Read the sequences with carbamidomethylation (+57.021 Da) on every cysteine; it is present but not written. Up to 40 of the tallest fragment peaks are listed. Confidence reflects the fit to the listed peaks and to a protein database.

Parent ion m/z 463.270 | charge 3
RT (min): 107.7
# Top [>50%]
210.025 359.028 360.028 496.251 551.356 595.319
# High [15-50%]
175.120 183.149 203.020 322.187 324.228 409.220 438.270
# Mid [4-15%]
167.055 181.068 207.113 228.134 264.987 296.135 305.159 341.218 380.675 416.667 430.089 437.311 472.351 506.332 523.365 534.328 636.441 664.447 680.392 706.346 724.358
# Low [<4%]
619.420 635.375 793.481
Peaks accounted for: 175.12: y1, 183.15: a2, 228.13: int. LN, 305.16: y2-NH3, 322.19: y2, 324.23: b3, 341.22: int. ILN, 409.22: y3, 437.31: b4, 438.27: int. PILN, 496.25: y4, 534.33: b5-NH3, 551.36: b5, 595.32: y5, 636.44: a6, 664.45: b6, 706.35: y6-H2O, 724.36: y6, 793.48: b7
Hits:
  IPILNIEVSSFR, 99%
Modifications: none | Protein: Apolipoprotein B-100 (apoba, A0A1S3SQ44) | Taxon: Salmo salar | Observed mass: 1386.788 Da | Residues the ladder does not order: I1-I3

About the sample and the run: Biological source: Salmo salar. Sample details: material: blood plasma. Digestion of the proteins employed trypsin. Tandem mass spectra were obtained on Q Exactive.